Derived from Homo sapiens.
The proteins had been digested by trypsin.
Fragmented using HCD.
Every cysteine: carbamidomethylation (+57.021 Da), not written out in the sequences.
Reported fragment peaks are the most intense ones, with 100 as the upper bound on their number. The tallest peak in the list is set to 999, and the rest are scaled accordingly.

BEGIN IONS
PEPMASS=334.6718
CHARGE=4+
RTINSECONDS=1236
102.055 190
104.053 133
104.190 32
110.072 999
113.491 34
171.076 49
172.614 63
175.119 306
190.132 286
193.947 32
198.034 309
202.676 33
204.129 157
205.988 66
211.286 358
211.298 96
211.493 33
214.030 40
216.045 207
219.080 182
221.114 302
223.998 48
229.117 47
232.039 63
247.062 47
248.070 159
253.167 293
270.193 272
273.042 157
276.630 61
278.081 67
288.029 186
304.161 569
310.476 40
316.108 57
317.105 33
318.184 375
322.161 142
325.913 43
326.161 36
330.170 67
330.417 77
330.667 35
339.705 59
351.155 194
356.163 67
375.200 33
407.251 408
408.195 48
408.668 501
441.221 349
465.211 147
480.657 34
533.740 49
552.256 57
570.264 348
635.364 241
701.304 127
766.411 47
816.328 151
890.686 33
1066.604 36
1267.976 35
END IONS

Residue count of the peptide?
10 residues.

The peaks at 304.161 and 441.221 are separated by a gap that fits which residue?
Delta = 137.060; match: histidine (H) (residue mass 137.059).

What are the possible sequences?
LRHLDMEHER 0.99

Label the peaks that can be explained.
- y1, 175.119
- y2, 304.161
- y3, 441.221
- y3++, 221.114
- y4, 570.264
- y5, 701.304
- y5++, 351.155
- y6, 816.328
- y6++, 408.668
- y7++, 465.211
- y7+++, 310.476
- y8++, 533.740
- y8+++, 356.163
- y9+++, 408.195
- b2, 270.193
- b3, 407.251
- b3++, 204.129
- b5, 635.364
- b5++, 318.184
- y4-H2O, 552.256
- y4-H2O++, 276.630
- b2-NH3, 253.167
- precursor-H2O++++, 330.170
- precursor-NH3++++, 330.417
- int LD, 229.117
- immonium E, 102.055
- immonium M, 104.053
- immonium H, 110.072
- precursor-NH3++++ isotope, 330.667

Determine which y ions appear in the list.
y1, y2, y3, y4, y5, y6, y7, y8 and y9.

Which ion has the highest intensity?
What appears at m/z 110.072 is immonium H, namely the immonium ion of histidine.

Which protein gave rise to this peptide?
Myb/SANT-like DNA-binding domain-containing protein 4 (MSANTD4, Q8NCY6), residues 240 to 249.